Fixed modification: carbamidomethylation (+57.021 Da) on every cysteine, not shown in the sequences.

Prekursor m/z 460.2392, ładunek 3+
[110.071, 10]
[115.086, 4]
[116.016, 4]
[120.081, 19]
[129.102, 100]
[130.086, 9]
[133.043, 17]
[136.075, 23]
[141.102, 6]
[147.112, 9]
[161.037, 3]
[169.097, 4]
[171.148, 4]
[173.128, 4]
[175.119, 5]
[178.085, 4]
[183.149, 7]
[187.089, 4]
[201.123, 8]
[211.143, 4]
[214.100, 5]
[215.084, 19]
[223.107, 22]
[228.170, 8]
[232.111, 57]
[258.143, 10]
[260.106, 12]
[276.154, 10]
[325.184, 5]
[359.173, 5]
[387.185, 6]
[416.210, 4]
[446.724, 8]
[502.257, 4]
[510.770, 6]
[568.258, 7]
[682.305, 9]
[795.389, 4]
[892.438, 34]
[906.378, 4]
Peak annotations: 147.112 is y(1) +K, 276.154 is y(2) +E, 568.258 is y(4) +YE, 682.305 is y(5) +N, 795.389 is y(6) +L, 892.438 is y(7) +P, 446.724 is y(7)++, 510.770 is y(8)++ +K, 260.106 is b(2) +CV, 359.173 is b(3) +V, 129.102 is y(1)-H2O, 130.086 is y(1)-NH3, 258.143 is y(2)-H2O, 387.185 is y(3)-H2O, 502.257 is y(8)-NH3++, 133.043 is a(1), 232.111 is a(2), 183.149 is int(PL-CO), 211.143 is int(PL), 228.170 is int(VK), 325.184 is int(PLN), 136.075 is imm(Y)
Putative peptide: CVVKPLNYEEK
P(correct): 0.99
Formula: C61H99N15O19S
Precursor error: -0.3 ppm
Cleavages seen: 8 of 10
Organism: Homo sapiens

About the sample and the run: Sample organism: Homo sapiens. The sample: material: urine; clinical group: healthy; extract: protein fraction (ultrafiltration retentate, digested); fraction: fraction 6; method: LC-MS/MS, Q Exactive. Dissociation method: HCD.